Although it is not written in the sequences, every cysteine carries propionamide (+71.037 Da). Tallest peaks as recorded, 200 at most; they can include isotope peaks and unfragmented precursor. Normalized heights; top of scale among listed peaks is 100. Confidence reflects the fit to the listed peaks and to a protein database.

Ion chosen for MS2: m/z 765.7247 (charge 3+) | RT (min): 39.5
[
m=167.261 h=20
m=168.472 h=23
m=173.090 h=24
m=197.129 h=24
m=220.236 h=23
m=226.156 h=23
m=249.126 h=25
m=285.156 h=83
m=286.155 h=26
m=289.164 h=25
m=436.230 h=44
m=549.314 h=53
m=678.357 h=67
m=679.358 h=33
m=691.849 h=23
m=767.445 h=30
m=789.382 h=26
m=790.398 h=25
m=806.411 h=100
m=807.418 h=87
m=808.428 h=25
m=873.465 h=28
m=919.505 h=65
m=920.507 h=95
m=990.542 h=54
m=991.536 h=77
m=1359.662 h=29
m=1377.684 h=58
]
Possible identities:
* GLNMAATFIGNNTAIQELFNR: good
Precursor mass error: +2.0 ppm
Matched intensity: 59%
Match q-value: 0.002
Neutral mass: 2294.152 Da
Labelled peaks:
mz,ion
173.090,internal-AT
285.156,b3
289.164,y2
436.230,y3
549.314,y4
678.357,y5
679.358,y5 isotope
789.382,y6-NH3
806.411,y6
807.418,y6 isotope
808.428,y6 2nd isotope
919.505,y7
990.542,y8
1359.662,b14-NH3

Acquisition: Peptides were produced with trypsin as the protease. Instrument: Orbitrap Exploris 240 (fragmentation by HCD).